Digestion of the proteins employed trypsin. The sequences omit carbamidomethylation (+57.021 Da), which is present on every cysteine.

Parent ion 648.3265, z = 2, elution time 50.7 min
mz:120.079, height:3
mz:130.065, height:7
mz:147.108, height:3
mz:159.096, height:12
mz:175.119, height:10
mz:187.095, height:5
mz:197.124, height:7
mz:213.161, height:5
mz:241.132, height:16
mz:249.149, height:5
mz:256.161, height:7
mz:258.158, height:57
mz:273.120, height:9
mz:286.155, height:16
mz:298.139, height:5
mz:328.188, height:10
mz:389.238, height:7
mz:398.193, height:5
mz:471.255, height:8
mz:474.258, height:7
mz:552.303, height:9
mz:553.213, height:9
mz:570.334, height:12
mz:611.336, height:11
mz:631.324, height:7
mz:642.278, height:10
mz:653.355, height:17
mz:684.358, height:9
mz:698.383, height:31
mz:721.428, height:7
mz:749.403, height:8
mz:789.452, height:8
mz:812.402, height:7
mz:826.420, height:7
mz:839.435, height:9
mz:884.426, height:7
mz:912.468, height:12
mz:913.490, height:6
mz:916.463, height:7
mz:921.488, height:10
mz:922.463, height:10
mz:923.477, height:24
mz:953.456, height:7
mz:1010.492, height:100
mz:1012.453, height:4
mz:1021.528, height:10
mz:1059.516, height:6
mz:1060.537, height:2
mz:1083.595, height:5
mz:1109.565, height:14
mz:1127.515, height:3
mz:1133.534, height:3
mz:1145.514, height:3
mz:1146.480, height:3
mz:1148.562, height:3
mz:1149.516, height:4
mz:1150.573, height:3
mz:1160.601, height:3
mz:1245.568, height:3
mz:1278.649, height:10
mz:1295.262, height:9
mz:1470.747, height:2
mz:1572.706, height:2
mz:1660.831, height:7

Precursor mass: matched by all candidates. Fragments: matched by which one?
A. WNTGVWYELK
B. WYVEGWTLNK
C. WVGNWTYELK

Pick C, WVGNWTYELK.

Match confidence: 99%
Ions assigned: y1 +K at 147.108, y3 +EL at 389.238, y4 +Y at 552.303, y5 +T at 653.355, y6 +W at 839.435, y7 +N at 953.456, y8 +G at 1010.492, y9 +V at 1109.565, b2 +WV at 286.155, b9 at 1149.516, a1 at 159.096, a2 at 258.158